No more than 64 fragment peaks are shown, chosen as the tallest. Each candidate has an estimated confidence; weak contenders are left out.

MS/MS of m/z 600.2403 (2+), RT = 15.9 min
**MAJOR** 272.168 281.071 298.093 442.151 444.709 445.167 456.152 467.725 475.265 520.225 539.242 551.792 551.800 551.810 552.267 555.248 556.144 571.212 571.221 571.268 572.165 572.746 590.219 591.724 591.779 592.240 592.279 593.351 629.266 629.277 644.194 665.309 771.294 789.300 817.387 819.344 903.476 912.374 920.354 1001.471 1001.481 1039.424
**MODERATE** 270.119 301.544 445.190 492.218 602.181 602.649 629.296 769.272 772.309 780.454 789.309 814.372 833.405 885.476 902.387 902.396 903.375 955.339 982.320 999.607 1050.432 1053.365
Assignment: C[Carbamidomethyl]HLC[Carbamidomethyl]PY[Phospho]AAK (confidence 99%)
Molecular formula: C48H75N14O16PS2; Calculated mass: 1198.4665 Da; Mass error: -0.3 ppm; Cleavages seen: 7 of 8; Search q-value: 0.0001; From protein: Zinc finger protein 827 (ZNF827, Q17R98); Protein's organism: Homo sapiens; Residues whose order the peaks leave open: P5-Y6
Labelled peaks: {"b2": 298.093, "b6^2": 456.152, "y8^2": 520.225, "b4": 571.212, "p-NH3^2": 591.724, "y5": 629.266, "y6": 789.300, "y7": 902.387, "b7": 982.320, "y8": 1039.424, "b8": 1053.365}

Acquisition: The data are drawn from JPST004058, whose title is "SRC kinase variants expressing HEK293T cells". Organism: Homo sapiens. Recorded for this sample: strain: HEK293T; material: cell lysate; extract: TiO2 phosphopeptide enrichment. Digestion enzyme: trypsin.